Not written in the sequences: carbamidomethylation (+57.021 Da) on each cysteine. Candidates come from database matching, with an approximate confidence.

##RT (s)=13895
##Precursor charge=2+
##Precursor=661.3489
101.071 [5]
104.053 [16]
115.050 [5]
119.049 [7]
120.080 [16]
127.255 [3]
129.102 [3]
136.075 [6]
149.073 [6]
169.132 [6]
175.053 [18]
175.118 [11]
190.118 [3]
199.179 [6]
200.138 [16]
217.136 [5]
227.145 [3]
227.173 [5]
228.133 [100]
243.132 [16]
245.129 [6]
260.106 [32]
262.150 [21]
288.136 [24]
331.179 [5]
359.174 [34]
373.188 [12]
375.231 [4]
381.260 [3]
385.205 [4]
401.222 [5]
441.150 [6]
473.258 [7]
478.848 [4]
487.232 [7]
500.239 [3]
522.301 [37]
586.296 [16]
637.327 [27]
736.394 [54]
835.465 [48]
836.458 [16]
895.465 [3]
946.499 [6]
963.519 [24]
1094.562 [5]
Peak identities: y1 (175.118); y2 (262.150); y3 (375.231); y4 (522.301); y5 (637.327); y6 (736.394); y7 (835.465); y8 (963.519); y9 (1094.562); b1 (115.050); b2 (228.133); b3 (359.174); b4 (487.232); b5 (586.296); y8-17 (946.499); y8-18^2 (473.258); a2 (200.138); a3 (331.179); internal LM-28 (217.136); internal LM (245.129); internal MQ (260.106); internal LMQ (373.188); immonium Q (101.071); immonium M (104.053); immonium F (120.080)
Potential peptides: {"(+43.01)-ALMQVVDFLSR": 0.99}
Modified residues: carbamylation on the N-terminus; Elemental formula: C58H96N16O17S; Calculated monoisotopic mass: 1320.6860 Da; Error: -2.1 ppm; Bonds covered: 10 of 10; From protein: NIF3-like protein 1 (NIF3L1, Q9GZT8); Location: 217-227; Species: Homo sapiens; Neutral mass: 1320.683 Da; Residues whose order the peaks leave open: none

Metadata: Source organism: Homo sapiens. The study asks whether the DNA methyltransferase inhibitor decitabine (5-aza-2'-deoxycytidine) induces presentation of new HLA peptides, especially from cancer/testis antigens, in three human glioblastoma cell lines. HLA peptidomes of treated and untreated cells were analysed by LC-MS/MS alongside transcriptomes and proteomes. Recorded for this sample: material: glioblastoma cell line cells. Fragmentation by HCD.